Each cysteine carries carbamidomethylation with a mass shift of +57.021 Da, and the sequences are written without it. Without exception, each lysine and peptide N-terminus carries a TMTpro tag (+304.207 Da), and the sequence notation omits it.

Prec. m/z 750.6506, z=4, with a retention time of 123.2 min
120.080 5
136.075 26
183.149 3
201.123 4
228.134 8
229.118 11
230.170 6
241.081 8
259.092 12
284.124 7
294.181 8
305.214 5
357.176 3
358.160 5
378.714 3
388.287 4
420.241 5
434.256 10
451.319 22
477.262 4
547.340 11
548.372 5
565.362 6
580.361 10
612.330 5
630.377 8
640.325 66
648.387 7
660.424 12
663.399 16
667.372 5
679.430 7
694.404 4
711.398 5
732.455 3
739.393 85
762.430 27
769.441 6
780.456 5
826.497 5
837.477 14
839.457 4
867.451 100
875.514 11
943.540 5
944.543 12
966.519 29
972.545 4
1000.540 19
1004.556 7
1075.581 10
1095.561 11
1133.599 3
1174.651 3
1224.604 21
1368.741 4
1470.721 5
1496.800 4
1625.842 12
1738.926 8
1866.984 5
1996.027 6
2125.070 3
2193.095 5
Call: EITNLEEQLEQFREELENK [confident]
Intensity explained: 23% | Source protein: A-kinase anchor protein 9 (Akap9, Q70FJ1) | Protein positions: 2164-2182 | Species: Mus musculus | Measured neutral mass: 2998.573 Da | Order not shown by the fragments: F12-E15
Fragment matches: 120.080 Imm-F | 305.214 cleaved tag | 357.176 internal NLE | 434.256 b1+ | 451.319 y1+ | 547.340 b2+ | 565.362 y2+ | 630.377 b3-H2O+ | 648.387 b3+ | 694.404 y3+ | 762.430 b4+ | 875.514 b5+ | 1004.556 b6+ | 1133.599 b7+ | 1368.741 y8+ | 1496.800 y9+ | 1625.842 y10+ | 1738.926 y11+ | 1866.984 y12+ | 1996.027 y13+ | 2125.070 y14+ | 2193.095 b15+

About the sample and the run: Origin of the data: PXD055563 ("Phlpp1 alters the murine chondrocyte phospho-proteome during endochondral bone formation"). Species sampled: Mus musculus. Sample details: material: chondrocytes; extract: total protein (unenriched); fraction: 10. Protein cleavage by trypsin. Which instrument? Orbitrap Fusion Lumos.